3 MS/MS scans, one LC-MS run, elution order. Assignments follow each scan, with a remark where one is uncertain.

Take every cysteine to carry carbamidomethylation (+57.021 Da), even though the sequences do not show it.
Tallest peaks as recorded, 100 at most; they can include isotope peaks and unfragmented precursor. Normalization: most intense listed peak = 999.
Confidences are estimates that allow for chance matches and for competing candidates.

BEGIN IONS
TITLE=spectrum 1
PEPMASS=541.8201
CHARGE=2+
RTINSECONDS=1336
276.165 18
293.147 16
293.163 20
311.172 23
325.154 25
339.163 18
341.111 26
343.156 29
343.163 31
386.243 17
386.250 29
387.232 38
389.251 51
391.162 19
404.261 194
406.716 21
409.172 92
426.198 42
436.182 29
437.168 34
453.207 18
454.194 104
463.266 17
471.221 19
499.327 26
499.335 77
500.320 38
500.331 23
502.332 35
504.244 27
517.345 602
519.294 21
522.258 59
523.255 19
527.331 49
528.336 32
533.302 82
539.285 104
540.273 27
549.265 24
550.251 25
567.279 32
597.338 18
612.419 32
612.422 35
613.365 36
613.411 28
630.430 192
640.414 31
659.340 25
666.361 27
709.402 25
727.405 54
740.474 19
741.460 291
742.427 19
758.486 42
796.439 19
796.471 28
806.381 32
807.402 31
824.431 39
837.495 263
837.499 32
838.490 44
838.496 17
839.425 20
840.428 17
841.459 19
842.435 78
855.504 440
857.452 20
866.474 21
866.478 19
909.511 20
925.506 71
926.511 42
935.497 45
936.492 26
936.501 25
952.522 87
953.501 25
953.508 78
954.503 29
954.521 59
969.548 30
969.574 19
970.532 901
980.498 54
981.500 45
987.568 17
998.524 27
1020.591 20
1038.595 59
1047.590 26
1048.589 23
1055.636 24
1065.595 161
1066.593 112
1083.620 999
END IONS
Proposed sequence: ID(-18.01)NQIITRK, fairly high, 85%
Peaks accounted for:
| m/z | ion |
|---|---|
| 325.154 | b3 |
| 386.250 | y3-H2O |
| 387.232 | y3-NH3 |
| 404.261 | y3 |
| 436.182 | b4-NH3 |
| 453.207 | b4 |
| 499.335 | y4-H2O |
| 500.320 | y4-NH3 |
| 517.345 | y4 |
| 533.302 | p-NH3++ |
| 549.265 | b5-NH3 |
| 612.419 | y5-H2O |
| 613.411 | y5-NH3 |
| 630.430 | y5 |
| 740.474 | y6-H2O |
| 741.460 | y6-NH3 |
| 758.486 | y6 |
| 855.504 | y7-NH3 |
| 952.522 | y8-NH3 |
| 969.548 | y8 |

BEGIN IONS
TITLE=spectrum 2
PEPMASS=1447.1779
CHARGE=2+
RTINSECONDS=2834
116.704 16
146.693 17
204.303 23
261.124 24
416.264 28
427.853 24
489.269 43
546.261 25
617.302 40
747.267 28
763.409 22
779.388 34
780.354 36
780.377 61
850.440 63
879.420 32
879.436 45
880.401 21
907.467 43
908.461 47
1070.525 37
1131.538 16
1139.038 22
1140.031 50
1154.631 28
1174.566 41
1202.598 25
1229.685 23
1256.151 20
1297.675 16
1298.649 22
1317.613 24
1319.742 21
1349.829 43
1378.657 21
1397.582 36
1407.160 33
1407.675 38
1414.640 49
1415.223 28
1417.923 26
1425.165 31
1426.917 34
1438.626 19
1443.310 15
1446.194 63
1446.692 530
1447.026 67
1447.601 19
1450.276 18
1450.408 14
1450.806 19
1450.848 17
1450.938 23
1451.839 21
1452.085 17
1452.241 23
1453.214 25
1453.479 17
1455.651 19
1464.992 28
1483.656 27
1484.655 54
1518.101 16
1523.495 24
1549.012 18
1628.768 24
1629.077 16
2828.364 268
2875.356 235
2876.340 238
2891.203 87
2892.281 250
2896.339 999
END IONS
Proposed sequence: M(+15.99)LN(+0.98)GLAYVSYHTNDNLYGSSPYGALR, fairly high, 85%
Peaks accounted for:
| m/z | ion |
|---|---|
| 261.124 | b2 |
| 416.264 | y4 |
| 546.261 | b5 |
| 617.302 | b6 |
| 763.409 | y7 |
| 780.354 | b7 |
| 850.440 | y8 |
| 879.436 | b8 |
| 907.467 | y9 |
| 1070.525 | y10 |
| 1139.038 | y20++ |
| 1174.566 | y21++ |
| 1297.675 | y12 |

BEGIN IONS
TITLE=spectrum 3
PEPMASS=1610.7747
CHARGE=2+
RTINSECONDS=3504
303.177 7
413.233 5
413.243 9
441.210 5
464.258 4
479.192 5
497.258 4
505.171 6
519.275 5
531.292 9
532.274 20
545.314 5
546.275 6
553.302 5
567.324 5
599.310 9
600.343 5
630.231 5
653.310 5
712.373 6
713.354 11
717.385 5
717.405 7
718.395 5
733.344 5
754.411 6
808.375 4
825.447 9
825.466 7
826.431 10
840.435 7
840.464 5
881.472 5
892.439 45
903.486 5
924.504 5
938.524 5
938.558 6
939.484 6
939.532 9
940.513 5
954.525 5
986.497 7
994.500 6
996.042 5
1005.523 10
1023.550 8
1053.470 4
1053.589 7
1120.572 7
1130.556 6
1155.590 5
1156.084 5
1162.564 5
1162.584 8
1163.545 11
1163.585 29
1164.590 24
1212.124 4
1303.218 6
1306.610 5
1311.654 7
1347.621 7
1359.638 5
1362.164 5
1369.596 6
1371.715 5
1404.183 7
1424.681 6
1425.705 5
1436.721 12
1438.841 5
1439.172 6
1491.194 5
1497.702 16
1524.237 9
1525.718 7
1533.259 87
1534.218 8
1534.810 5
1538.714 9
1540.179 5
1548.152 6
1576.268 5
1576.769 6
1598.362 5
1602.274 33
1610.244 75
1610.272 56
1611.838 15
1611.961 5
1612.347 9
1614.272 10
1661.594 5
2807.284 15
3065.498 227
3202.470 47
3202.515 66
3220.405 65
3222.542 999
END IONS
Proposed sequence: VQ(+0.98)NALGEIINGYYDSGTNFPANYSVDIQ(+0.98)R, very low, 25% / VQN(+0.98)ALGEIINGYYDSGTNFPANYSVDIQ(+0.98)R, very low, 20%
Same sequence; the site is what is uncertain.
Peaks accounted for (best match):
| m/z | ion |
|---|---|
| 532.274 | y4 |
| 713.354 | b7 |
| 718.395 | y6 |
| 826.431 | b8 |
| 939.532 | b9 |
| 1053.589 | b10 |
| 1163.585 | y10 |
| 1164.590 | y10 13C |
| 1347.621 | y24++ |
| 1404.183 | y25++ |
| 1424.681 | y12 |
| 1436.721 | b13 |
| 1525.718 | y13 |
| 1602.274 | p-NH3++ |

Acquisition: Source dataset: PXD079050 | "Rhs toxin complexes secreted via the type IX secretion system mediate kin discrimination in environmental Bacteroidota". Derived from Chryseobacterium nematophagum. Recorded for this sample: material: culture supernatant (secreted proteins); genotype: wild type; time: overnight culture; extract: TCA precipitation. The sample was digested using trypsin. The mass spectrometer used for acquisition was timsTOF HT.